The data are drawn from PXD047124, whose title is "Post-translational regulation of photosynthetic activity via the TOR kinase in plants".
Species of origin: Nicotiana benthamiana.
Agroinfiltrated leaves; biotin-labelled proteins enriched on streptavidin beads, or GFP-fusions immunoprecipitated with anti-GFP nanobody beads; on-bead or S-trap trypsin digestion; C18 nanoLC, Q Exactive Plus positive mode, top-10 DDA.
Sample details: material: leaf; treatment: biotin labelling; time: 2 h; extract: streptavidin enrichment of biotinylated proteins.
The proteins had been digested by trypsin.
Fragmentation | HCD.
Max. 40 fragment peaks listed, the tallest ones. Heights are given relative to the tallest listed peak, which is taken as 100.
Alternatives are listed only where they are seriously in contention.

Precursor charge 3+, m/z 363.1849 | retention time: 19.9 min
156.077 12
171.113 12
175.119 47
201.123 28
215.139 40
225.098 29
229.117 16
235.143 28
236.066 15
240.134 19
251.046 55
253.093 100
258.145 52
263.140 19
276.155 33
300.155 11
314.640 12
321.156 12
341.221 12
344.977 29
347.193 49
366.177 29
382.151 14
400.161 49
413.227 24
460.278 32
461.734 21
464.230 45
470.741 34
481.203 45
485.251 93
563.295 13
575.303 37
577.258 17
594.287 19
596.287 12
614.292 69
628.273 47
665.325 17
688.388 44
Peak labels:
276.155: y2 +EK
347.193: y3 +A
460.278: y4 +L
575.303: y5 +D
688.388: y6 +I
413.227: y7++ +H
470.741: y8++ +D
400.161: b3 +FDH
628.273: b5 +ID
314.640: b5++
258.145: y2-H2O
461.734: y8-H2O++
382.151: b3-H2O
300.155: int DLA
366.177: int DHI
481.203: int DHID
Potential peptides:
* FDHIDLAEK | 99%
Modified residues: none
Elemental formula: C49H74N12O16
Monoisotopic mass: 1086.5346 Da
Mass error: -1.6 ppm
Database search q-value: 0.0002
Precursor neutral mass: 1086.533 Da
Order not shown by the fragments: E8-K9